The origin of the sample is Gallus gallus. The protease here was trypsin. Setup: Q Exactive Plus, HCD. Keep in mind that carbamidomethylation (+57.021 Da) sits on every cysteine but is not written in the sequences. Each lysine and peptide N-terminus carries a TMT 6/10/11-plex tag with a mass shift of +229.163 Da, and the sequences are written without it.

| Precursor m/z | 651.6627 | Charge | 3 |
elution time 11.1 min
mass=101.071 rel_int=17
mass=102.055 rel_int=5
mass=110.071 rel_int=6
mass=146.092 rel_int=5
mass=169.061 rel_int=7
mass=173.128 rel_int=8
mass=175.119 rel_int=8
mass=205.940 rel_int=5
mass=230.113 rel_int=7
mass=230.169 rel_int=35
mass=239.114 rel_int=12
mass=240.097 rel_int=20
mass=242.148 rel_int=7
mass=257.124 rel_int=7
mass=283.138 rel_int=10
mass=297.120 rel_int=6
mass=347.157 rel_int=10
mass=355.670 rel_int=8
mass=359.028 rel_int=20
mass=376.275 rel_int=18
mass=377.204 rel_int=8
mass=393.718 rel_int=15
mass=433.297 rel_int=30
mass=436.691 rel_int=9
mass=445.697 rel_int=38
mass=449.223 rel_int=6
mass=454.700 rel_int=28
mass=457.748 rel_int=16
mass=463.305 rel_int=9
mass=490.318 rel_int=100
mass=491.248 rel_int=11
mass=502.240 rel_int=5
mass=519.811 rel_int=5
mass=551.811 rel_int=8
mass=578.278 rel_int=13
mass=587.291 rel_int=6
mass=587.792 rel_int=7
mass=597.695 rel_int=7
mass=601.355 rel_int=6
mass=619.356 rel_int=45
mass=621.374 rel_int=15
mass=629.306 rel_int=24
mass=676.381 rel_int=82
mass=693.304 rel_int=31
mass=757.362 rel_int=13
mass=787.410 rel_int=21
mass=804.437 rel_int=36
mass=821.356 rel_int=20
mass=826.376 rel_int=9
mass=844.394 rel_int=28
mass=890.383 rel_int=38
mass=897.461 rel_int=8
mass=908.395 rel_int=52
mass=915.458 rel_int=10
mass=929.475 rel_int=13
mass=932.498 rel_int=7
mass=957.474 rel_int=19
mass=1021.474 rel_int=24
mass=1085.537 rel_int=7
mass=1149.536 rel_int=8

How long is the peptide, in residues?
15 residues.

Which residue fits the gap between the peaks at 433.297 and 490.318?
Here the gap is 57.021, a match for glycine (G) with its residue mass of 57.021.

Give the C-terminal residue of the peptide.
Lysine (K).

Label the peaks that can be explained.
* 376.28 = y_1+ +K
* 433.30 = y_2+ +G
* 490.32 = y_3+ +G
* 619.36 = y_4+ +E
* 676.38 = y_5+ +G
* 804.44 = y_6+ +Q
* 932.50 = y_7+ +Q
* 377.20 = b_1+ +M[Oxidation]
* 491.25 = b_3+ +GG
* 578.28 = b_4+ +S
* 693.30 = b_5+ +D
* 821.36 = b_6+ +Q
* 908.40 = b_7+ +S
* 1021.47 = b_8+ +L
* 1149.54 = b_9+ +Q
* 601.36 = y_4-H2O+
* 787.41 = y_6-NH3+
* 393.72 = y_6-H2O++
* 457.75 = y_7-H2O++
* 629.31 = b_5-CH4SO+
* 757.36 = b_6-CH4SO+
* 844.39 = b_7-CH4SO+
* 890.38 = b_7-H2O+
* 1085.54 = b_9-CH4SO+
* 242.15 = internal-LQ
* 257.12 = internal-QQ
* 101.07 = immonium Q
* 102.06 = immonium E
* 230.17 = whole tag

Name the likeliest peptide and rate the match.
M[Oxidation]GGSDQSLQQGEGGK
Chance of being right: 99%
Not ruled out: n/a

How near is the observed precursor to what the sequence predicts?
Expected m/z 651.6631; deviation -0.6 ppm.